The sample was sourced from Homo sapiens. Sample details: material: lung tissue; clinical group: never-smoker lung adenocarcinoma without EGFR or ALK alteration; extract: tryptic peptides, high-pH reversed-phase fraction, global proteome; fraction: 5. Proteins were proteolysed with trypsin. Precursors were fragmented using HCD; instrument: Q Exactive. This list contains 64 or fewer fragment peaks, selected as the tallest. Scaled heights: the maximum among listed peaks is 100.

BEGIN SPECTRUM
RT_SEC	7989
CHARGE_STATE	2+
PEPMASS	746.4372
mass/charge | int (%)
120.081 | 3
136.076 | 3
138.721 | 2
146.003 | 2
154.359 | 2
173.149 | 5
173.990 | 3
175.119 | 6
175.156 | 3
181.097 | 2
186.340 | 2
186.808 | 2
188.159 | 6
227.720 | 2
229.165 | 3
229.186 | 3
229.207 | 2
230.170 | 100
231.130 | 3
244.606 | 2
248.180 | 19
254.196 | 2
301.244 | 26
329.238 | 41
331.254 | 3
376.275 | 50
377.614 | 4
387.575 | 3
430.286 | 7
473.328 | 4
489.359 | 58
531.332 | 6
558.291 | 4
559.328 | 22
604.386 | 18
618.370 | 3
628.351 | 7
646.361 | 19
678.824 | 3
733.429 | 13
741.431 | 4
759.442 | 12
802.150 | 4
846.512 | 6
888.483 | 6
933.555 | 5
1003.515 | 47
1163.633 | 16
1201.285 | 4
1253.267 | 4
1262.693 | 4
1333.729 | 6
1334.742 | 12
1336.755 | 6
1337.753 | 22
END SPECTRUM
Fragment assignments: 230.170 is tag ion, 301.244 is a1, 329.238 is b1, 376.275 is y1, 430.286 is b2, 489.359 is y2, 531.332 is a3, 559.328 is b3, 604.386 is y3, 618.370 is a4, 628.351 is b4-H2O, 646.361 is b4, 733.429 is y4, 741.431 is b5-H2O, 759.442 is b5, 846.512 is y5, 888.483 is b6, 1003.515 is b7, 1163.633 is y8
Peptide: (tmt)-VTESIEDIK(tmt) (confidence 99%)
Modifications: a TMT 6/10/11-plex tag on the N-terminus and a TMT 6/10/11-plex tag on K9
Chemical formula: C60[13C]8H116N12[15N]2O22
Calculated mass: 1490.8598 Da
Share of listed intensity explained: 74%
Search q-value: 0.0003
Organism: Homo sapiens
Neutral mass: 1490.860 Da
Order not shown by the fragments: none